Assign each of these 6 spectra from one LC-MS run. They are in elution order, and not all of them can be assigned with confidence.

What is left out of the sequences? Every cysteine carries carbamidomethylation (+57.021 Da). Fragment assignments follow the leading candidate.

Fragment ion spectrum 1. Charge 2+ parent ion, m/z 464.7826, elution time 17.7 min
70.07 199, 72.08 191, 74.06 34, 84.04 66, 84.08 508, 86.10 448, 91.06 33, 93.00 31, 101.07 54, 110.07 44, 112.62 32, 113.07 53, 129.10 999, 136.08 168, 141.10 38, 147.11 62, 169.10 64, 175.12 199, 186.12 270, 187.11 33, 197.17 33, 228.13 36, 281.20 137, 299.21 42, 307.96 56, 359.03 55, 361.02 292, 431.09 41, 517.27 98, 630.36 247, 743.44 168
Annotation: 175.12 y1+, 517.27 y4+, 630.36 y5+, 743.44 y6+, 186.12 b2+, 299.21 b3+, 169.10 b2-NH3+, 281.20 b3-H2O+, 72.08 Imm-V, 84.04 Imm-E-H2O, 84.08 Imm-K-NH3, 86.10 Imm-L/I
What it could be:
1. GKILNVER (likely)

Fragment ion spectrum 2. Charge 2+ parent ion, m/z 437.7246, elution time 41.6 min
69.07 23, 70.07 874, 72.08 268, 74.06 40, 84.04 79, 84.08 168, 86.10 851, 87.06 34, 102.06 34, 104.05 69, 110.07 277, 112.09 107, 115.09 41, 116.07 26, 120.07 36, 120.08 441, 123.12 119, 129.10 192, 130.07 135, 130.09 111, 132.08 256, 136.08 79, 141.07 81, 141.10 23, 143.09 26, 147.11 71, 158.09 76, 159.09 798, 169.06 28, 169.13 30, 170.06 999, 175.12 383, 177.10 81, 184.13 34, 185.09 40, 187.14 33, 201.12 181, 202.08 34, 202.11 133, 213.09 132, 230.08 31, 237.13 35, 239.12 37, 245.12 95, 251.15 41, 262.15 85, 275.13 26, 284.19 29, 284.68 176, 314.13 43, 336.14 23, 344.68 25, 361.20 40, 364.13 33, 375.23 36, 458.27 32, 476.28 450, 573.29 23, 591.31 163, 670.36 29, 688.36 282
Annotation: 175.12 y1+, 262.15 y2+, 375.23 y3+, 476.28 y4+, 591.31 y5+, 688.36 y6+, 344.68 y6++, 158.09 y1-NH3+, 245.12 y2-NH3+, 458.27 y4-H2O+, 185.09 PD-CO internal, 201.12 LS internal, 213.09 PD internal, 314.13 PDT internal, 70.07 Imm-P, 74.06 Imm-T, 86.10 Imm-L/I, 112.09 Imm-R-NH3, 159.09 Imm-W
What it could be:
1. WPDTLSR (near certain)
Modified residues: none
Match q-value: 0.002

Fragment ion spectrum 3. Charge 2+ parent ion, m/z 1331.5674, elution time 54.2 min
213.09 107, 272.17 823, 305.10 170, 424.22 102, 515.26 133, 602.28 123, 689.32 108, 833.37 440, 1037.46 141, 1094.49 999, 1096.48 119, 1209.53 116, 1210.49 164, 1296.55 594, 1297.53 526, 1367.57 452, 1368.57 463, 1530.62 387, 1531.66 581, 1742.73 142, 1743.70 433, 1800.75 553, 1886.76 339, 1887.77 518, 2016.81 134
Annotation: none made
What it could be: not identified

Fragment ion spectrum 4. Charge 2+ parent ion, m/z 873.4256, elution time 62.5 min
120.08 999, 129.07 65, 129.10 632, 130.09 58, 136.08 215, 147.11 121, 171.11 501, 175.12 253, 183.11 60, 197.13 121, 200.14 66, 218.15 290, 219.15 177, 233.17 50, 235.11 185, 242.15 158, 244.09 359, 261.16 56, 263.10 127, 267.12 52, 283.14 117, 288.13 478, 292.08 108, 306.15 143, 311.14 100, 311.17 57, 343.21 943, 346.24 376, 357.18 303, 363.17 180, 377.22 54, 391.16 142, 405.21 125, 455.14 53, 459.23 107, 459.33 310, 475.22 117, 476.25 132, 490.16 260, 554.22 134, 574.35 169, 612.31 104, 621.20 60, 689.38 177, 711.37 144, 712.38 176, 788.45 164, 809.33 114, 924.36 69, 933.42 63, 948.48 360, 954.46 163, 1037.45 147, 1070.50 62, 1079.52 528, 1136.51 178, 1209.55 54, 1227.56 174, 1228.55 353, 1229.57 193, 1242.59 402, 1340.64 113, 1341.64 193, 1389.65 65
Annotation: none made
What it could be: unassigned

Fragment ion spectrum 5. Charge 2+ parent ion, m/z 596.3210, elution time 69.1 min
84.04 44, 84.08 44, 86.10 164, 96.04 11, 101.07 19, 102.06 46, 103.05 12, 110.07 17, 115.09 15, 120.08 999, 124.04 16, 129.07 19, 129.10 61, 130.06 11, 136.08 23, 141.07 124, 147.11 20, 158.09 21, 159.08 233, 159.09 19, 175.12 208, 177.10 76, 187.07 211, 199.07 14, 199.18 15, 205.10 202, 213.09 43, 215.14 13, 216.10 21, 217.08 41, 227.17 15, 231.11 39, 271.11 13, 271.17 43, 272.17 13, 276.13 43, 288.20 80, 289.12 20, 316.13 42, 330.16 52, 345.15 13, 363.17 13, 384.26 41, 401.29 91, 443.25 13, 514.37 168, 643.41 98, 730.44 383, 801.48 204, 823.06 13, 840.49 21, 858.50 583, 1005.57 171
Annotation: none made
What it could be: none found

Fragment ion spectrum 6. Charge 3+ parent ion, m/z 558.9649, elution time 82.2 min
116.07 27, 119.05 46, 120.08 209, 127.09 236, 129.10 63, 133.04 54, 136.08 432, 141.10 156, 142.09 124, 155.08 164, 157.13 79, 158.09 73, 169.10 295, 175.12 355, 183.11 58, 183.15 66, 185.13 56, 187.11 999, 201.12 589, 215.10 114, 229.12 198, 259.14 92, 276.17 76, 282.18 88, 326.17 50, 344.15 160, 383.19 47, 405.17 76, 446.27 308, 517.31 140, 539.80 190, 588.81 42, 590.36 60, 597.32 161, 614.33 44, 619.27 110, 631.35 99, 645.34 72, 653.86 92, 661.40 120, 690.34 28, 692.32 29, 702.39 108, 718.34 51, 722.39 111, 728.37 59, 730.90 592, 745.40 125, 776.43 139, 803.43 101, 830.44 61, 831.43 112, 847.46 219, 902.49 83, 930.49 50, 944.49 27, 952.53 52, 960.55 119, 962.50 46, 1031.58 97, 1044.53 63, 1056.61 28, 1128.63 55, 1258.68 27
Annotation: none made
What it could be: no reliable match

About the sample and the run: In terms of species, the sample is from Hyphomicrobium sp. MC8b. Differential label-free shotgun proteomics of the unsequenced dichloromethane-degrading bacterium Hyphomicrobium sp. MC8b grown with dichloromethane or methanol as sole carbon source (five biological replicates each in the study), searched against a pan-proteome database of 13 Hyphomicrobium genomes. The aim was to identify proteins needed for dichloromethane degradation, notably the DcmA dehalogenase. Sample conditions: strain: MC8b; material: cells; medium: mineral minimal medium; time: exponential phase; genome: PRJEB40967. Cleavage enzyme: trypsin. Acquisition was done on Q Exactive HF.